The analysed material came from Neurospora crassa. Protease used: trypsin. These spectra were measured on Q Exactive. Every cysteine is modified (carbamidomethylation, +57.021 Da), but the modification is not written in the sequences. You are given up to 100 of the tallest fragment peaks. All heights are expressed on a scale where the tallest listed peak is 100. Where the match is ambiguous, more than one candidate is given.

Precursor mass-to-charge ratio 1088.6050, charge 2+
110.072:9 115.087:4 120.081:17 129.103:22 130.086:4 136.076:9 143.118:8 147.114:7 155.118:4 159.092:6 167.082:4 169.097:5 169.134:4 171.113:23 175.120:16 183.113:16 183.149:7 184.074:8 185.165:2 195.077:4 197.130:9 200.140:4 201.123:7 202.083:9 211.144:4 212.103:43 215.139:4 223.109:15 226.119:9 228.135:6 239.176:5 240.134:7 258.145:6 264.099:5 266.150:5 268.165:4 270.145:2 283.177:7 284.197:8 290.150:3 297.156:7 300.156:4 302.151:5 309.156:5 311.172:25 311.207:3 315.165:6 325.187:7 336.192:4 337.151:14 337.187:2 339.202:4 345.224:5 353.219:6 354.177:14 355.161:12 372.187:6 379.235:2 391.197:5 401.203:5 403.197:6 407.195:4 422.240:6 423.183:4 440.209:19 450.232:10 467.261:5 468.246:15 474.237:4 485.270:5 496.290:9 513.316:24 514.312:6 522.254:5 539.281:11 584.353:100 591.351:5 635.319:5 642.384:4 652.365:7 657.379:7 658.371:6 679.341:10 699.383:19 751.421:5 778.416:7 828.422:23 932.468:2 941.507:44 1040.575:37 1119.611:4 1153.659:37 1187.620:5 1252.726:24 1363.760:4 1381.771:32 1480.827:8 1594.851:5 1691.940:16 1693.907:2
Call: LGLSNPNVEVLVLEDAPAGIR (secure, 99%)
Intensity explained: 65%
Backbone bonds with an ion: 15 of 20
Protein: Glycerol-3-phosphate phosphatase 1 (pdx-3, Q7SCS3)
Position in protein: 168-188
Neutral mass: 2175.195 Da
What each peak is: 143.118 -> a2, 169.097 -> internal-AP, 171.113 -> b2, 175.120 -> y1, 183.113 -> internal-LS-H2O, 184.074 -> internal-SN-H2O, 201.123 -> internal-LS, 202.083 -> internal-SN, 212.103 -> internal-NP, 226.119 -> internal-PAG, 240.134 -> internal-APA, 258.145 -> internal-GLS, 284.197 -> b3, 297.156 -> internal-APAG, 311.172 -> internal-PNV, 315.165 -> internal-LSN, 339.202 -> internal-PAGI, 345.224 -> y3, 353.219 -> b4-H2O, 355.161 -> internal-DAPA, 372.187 -> internal-GLSN, 467.261 -> b5-H2O, 468.246 -> b5-NH3, 485.270 -> b5, 496.290 -> y5-NH3, 513.316 -> y5, 539.281 -> internal-PNVEV, 584.353 -> y6, 652.365 -> internal-PNVEVL, 679.341 -> b7-NH3, 699.383 -> y7, 778.416 -> b8-NH3, 828.422 -> y8, 941.507 -> y9, 1040.575 -> y10, 1119.611 -> b11-NH3, 1153.659 -> y11, 1252.726 -> y12, 1363.760 -> y13-H2O, 1381.771 -> y13, 1480.827 -> y14, 1691.940 -> y16